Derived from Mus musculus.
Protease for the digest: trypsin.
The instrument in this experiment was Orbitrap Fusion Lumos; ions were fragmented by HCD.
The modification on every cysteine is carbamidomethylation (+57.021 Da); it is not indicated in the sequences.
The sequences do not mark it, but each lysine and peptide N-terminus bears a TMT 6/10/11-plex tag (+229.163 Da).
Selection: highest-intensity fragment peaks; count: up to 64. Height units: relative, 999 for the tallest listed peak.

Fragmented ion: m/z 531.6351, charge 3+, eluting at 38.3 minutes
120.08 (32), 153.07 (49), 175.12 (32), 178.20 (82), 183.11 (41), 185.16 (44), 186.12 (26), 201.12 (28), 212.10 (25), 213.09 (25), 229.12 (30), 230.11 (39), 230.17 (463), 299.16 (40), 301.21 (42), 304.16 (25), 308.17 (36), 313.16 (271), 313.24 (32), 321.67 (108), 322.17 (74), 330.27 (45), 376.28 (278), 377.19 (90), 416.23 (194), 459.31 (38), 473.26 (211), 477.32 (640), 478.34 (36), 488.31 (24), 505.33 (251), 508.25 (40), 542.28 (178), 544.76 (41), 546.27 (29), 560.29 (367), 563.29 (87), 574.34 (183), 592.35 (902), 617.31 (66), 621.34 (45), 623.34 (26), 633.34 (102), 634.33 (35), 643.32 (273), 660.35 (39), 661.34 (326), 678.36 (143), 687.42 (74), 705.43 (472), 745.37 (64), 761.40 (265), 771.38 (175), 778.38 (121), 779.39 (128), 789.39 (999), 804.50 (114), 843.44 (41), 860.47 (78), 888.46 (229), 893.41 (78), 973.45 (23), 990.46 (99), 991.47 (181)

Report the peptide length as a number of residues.
11 amino acid residues.

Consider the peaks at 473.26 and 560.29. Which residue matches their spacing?
The residue matching the gap of 87.03 is serine (S), residue mass 87.03.

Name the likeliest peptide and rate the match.
ADGSTQVIDTK - high, 99%

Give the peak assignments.
376.28 y1; 477.32 y2; 592.35 y3; 705.43 y4; 804.50 y5; 301.21 b1; 416.23 b2; 473.26 b3; 560.29 b4; 661.34 b5; 789.39 b6; 888.46 b7; 459.31 y2-H2O; 574.34 y3-H2O; 687.42 y4-H2O; 542.28 b4-H2O; 643.32 b5-H2O; 771.38 b6-H2O; 633.34 a5; 761.40 a6; 860.47 a7; 201.12 internal ID-CO; 212.10 internal TQ-H2O; 229.12 internal ID; 230.11 internal TQ; 230.17 tag ion